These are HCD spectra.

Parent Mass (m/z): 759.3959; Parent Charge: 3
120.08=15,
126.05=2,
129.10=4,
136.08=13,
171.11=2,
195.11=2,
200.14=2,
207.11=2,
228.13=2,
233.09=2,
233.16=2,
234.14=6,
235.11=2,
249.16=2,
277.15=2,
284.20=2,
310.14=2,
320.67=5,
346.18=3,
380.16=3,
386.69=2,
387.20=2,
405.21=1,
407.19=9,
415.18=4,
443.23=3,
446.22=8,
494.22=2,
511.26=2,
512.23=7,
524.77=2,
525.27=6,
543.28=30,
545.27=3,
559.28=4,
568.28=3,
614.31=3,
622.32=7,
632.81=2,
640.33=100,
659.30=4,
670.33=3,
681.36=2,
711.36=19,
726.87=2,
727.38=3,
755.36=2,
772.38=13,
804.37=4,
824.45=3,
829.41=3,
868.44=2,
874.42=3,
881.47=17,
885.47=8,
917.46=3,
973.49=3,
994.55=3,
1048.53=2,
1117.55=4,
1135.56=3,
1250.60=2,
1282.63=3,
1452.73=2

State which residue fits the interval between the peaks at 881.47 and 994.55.
Taking the difference yields 113.08, in agreement with leucine or isoleucine (L/I), residue mass 113.08.

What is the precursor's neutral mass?
Computed: 2275.166 Da. Method: (m/z − 1.00728) × 3.

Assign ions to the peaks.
[(234.14, "y2"), (446.22, "y4"), (543.28, "y5"), (640.33, "y6"), (320.67, "y6++"), (711.36, "y7"), (824.45, "y8"), (881.47, "y9"), (994.55, "y10"), (659.30, "b6"), (772.38, "b7"), (386.69, "b7++"), (885.47, "b8"), (443.23, "b8++"), (1048.53, "b9"), (524.77, "b9++"), (1135.56, "b10"), (568.28, "b10++"), (1282.63, "b11"), (1452.73, "b13"), (726.87, "b13++"), (129.10, "y1-H2O"), (525.27, "y5-H2O"), (622.32, "y6-H2O"), (755.36, "b7-NH3"), (868.44, "b8-NH3"), (1117.55, "b10-H2O"), (559.28, "b10-H2O++"), (632.81, "b11-H2O++"), (171.11, "internal LG"), (195.11, "internal PP"), (200.14, "internal AK"), (207.11, "internal SF-CO"), (228.13, "internal NI"), (235.11, "internal SF"), (249.16, "internal IY-CO"), (277.15, "internal IY"), (284.20, "internal LGL"), (310.14, "internal PPD"), (405.21, "internal SFLG"), (407.19, "internal PPPD"), (494.22, "internal PPPDS"), (511.26, "internal IYSF"), (120.08, "imm(F)"), (136.08, "imm(Y)"), (387.20, "b7++ 13C")]

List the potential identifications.
SAKEENIIYSFLGLAPPPDSK (confidence 0.99)

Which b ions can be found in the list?
b6, b7, b8, b9, b10, b11 and b13.

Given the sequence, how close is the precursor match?
Expected m/z 759.3985; deviation -3.4 ppm.

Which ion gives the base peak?
At m/z 640.33: y6, corresponding to the last 6 residues (PPPDSK), charge 1+.

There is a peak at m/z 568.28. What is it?
The peak at m/z 568.28 is b10++: the first 10 residues (SAKEENIIYS), charge 2+.